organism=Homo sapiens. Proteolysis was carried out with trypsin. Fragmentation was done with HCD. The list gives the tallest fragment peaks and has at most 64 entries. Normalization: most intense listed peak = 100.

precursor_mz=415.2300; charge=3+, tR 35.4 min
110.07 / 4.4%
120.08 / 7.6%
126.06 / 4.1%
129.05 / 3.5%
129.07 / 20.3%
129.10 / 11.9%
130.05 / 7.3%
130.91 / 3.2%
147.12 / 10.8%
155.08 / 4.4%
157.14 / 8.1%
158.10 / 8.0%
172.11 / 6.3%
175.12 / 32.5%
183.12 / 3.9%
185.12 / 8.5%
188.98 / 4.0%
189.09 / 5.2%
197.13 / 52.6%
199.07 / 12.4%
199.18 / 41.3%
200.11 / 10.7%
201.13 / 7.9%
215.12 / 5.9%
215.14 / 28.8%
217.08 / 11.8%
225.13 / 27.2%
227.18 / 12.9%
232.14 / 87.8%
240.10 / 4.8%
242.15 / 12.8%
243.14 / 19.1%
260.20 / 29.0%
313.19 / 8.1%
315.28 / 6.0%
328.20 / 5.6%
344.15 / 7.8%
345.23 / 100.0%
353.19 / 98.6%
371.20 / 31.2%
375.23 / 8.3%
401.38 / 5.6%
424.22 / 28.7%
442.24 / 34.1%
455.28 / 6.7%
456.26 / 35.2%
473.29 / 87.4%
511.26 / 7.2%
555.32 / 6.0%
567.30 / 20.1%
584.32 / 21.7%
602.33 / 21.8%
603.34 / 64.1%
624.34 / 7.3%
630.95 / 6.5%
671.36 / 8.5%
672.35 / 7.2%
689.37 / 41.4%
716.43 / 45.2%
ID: ELQALSEQLGR 0.99
Modifications: none
Calculated mass: 1242.6568 Da
Bond coverage: 9 of 10
Taxon: Homo sapiens
Neutral mass: 1242.668 Da
Residues whose order the peaks leave open: E1-L2
Peak assignments:
m/z 158.10: y1-NH3
m/z 172.11: internal QA-CO
m/z 175.12: y1
m/z 183.12: internal LS-H2O
m/z 189.09: internal SE-CO
m/z 199.07: internal SE-H2O
m/z 200.11: internal QA
m/z 201.13: internal LS
m/z 215.12: y2-NH3
m/z 215.14: a2
m/z 217.08: internal SE
m/z 225.13: b2-H2O
m/z 232.14: y2
m/z 242.15: internal LQ
m/z 243.14: b2
m/z 313.19: internal LQA
m/z 328.20: y3-NH3
m/z 345.23: y3
m/z 353.19: b3-H2O
m/z 371.20: b3
m/z 424.22: b4-H2O
m/z 442.24: b4
m/z 455.28: y4-H2O
m/z 456.26: y4-NH3
m/z 473.29: y4
m/z 555.32: b5
m/z 584.32: y5-H2O
m/z 602.33: y5
m/z 624.34: b6-H2O
m/z 689.37: y6